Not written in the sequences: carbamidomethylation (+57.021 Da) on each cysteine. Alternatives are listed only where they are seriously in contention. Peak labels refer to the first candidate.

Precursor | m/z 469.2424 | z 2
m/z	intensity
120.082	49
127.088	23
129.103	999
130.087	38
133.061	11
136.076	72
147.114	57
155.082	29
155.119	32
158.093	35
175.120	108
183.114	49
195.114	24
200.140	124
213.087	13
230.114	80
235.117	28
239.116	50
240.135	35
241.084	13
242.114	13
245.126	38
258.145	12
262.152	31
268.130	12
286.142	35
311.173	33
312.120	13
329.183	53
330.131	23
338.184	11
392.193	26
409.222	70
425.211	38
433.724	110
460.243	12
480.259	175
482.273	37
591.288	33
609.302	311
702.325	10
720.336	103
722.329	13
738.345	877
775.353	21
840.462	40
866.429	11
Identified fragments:
mz,ion
175.12,y1
262.15,y2
409.22,y3
480.26,y4
609.30,y5
738.35,y6
433.72,y7 2+
200.14,b2
329.18,b3
158.09,y1-NH3
245.13,y2-NH3
392.19,y3-NH3
591.29,y5-H2O
720.34,y6-H2O
425.21,y7-NH3 2+
183.11,b2-NH3
311.17,b3-H2O
240.14,KE-H2O internal
258.15,KE internal
312.12,EEA-H2O internal
330.13,EEA internal
120.08,imm F
Possible identities: {"AKEEAFSR": "99%"}
Modified residues: none
Molecular formula: C40H64N12O14
Theoretical neutral mass: 936.4665 Da
Precursor mass error: +4.0 ppm
Share of listed intensity explained: 58%
Bond coverage: 7 of 7
Order not shown by the fragments: none

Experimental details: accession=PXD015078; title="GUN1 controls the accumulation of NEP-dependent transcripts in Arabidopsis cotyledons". Sample species: Arabidopsis thaliana. The sample: strain: Col-0; genotype: wild type; material: seedlings (cotyledons); treatment: lincomycin; time: 6 days after sowing; extract: soluble protein fraction. Cleaved with trypsin. Recorded on Q Exactive.